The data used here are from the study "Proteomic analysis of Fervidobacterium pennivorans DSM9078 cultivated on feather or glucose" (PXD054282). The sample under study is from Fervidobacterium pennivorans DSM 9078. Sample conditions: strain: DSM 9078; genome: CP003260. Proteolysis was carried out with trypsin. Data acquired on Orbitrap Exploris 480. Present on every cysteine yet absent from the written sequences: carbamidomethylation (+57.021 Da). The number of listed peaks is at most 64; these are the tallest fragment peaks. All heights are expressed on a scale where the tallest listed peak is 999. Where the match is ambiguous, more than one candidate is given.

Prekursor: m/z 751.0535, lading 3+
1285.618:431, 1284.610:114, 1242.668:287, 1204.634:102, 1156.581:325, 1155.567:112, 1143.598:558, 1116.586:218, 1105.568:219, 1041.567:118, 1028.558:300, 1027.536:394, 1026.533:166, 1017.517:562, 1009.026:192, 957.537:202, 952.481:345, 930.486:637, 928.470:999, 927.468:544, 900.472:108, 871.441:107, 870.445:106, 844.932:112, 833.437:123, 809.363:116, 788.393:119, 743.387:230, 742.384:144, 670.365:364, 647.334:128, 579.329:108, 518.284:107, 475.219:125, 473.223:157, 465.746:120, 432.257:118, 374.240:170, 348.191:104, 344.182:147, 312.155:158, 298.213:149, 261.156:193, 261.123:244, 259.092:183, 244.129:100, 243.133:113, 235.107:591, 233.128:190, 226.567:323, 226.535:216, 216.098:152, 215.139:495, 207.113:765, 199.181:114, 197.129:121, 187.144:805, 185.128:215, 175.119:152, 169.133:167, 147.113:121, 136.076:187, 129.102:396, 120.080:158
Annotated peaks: 175.119 [y1] | 518.284 [y4] | 647.334 [y5] | 833.437 [y7] | 930.486 [y8] | 465.746 [y8^2] | 1017.517 [y9] | 1116.586 [y10] | 788.393 [y14^2] | 844.932 [y15^2] | 952.481 [y17^2] | 1009.026 [y18^2] | 235.107 [b2] | 348.191 [b3] | 207.113 [a2] | 120.080 [immonium F]
Putative peptide: SFISQLESDKVSPSVETLER 99%
Formula: C97H159N25O36; Calculated monoisotopic mass: 2250.1380 Da; Share of listed intensity explained: 28%; Protein: Transcriptional regulator (Ferpe_1747, H9UE57); Position in protein: 30-49; Species: Fervidobacterium pennivorans; Neutral mass: 2250.139 Da; Order not fixed by the main ion series: S1-F2, S4-Q5, E7-K10, S14-V15, T17-E19
Probably co-isolated: TLEEVGQYFGVTR [z=2] - 215.139 [b2] | 344.182 [b3] | 432.257 [y4] | 473.223 [b4] | 742.384 [y6] | 870.445 [y7] | 927.468 [y8] | 1026.533 [y9] | 1284.610 [y11]